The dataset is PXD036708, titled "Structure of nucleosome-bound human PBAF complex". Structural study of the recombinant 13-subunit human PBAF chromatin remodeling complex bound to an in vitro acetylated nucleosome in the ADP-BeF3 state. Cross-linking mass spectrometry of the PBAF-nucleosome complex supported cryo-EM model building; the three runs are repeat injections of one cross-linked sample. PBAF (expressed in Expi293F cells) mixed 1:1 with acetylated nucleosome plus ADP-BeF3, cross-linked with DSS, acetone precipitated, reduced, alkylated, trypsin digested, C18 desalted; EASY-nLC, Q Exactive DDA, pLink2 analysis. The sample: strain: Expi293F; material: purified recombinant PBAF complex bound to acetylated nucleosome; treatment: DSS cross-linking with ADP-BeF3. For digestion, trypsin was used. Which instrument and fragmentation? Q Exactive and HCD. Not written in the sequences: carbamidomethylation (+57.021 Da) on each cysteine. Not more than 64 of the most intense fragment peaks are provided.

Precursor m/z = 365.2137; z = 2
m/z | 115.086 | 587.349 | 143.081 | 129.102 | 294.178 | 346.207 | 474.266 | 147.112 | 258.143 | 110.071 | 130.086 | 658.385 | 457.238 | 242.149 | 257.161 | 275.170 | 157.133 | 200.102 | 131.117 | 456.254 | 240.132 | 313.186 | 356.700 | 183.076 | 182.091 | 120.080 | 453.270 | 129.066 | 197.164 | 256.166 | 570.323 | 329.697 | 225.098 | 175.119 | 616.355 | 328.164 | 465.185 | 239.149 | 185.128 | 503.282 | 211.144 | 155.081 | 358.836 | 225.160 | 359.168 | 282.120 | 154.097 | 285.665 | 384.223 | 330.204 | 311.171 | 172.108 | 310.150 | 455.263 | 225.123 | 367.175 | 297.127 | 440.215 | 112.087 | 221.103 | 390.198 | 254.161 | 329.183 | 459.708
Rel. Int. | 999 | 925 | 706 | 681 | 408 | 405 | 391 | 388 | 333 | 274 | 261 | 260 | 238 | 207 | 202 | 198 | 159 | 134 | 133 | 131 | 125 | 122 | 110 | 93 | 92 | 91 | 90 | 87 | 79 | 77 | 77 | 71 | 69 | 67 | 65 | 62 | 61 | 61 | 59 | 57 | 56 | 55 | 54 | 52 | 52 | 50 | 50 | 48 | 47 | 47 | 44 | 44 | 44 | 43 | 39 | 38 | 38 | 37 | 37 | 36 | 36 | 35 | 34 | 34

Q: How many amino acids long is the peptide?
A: Number of residues: 7.

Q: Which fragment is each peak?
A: 147.112: y1 +K, 275.170: y2 +Q, 346.207: y3 +A, 474.266: y4 +Q, 587.349: y5 +L, 294.178: y5++, 658.385: y6 +A, 329.697: y6++, 143.081: b2 +AA, 256.166: b3 +L, 384.223: b4 +Q, 455.263: b5 +A, 129.102: y1-H2O, 130.086: y1-NH3, 257.161: y2-H2O, 258.143: y2-NH3, 329.183: y3-NH3, 456.254: y4-H2O, 457.238: y4-NH3, 570.323: y5-NH3, 285.665: y5-NH3++, 115.086: a2, 356.700: precursor-NH3++, 157.133: int. AL-CO, 172.108: int. QA-CO, 185.128: int. AL, 200.102: int. QA, 242.149: int. LQ, 313.186: int. ALQ

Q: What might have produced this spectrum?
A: {"AALQAQK": "99%"}

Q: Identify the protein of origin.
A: Chromatin-remodeling ATPase INO80 (INO80, Q9ULG1), residues 321 to 327 (shared; other genes: 1).

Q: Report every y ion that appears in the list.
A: y1, y2, y3, y4, y5 and y6.

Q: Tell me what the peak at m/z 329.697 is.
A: m/z 329.697 is y6++: the last 6 residues (ALQAQK), charge 2+.